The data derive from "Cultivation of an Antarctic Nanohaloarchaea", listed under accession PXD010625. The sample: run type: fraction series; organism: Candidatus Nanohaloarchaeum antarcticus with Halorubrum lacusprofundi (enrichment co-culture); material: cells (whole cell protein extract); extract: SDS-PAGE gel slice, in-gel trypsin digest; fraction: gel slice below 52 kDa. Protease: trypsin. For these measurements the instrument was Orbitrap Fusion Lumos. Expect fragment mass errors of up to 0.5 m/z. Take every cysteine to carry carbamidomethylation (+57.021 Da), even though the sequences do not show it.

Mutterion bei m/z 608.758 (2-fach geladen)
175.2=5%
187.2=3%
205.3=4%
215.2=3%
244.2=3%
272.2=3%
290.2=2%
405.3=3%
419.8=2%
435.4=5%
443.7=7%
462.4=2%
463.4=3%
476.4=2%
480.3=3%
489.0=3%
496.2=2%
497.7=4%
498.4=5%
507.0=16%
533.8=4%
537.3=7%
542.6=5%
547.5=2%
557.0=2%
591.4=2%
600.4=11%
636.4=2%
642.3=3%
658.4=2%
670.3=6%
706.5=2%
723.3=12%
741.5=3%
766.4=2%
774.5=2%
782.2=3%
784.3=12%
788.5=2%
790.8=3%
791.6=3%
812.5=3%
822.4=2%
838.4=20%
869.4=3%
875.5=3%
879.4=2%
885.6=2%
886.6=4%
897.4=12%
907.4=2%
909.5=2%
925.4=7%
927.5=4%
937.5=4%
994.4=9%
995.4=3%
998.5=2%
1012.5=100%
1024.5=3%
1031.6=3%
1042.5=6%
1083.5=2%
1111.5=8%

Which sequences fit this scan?
SSDDAGHNIDVS 0.99

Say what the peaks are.
m/z 175.2: b2
m/z 187.2: y2-H2O
m/z 205.3: y2
m/z 272.2: b3-H2O
m/z 290.2: b3
m/z 405.3: b4
m/z 507.0: b10++
m/z 642.3: a7
m/z 670.3: b7
m/z 723.3: y7-H2O
m/z 741.5: y7
m/z 766.4: b8-H2O
m/z 784.3: b8
m/z 812.5: y8
m/z 869.4: a9
m/z 879.4: b9-H2O
m/z 897.4: b9
m/z 909.5: y9-H2O
m/z 927.5: y9
m/z 994.4: b10-H2O
m/z 1012.5: b10
m/z 1024.5: y10-H2O
m/z 1042.5: y10

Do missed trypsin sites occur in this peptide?
There are none.

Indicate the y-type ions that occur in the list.
y2, y7, y8, y9 and y10.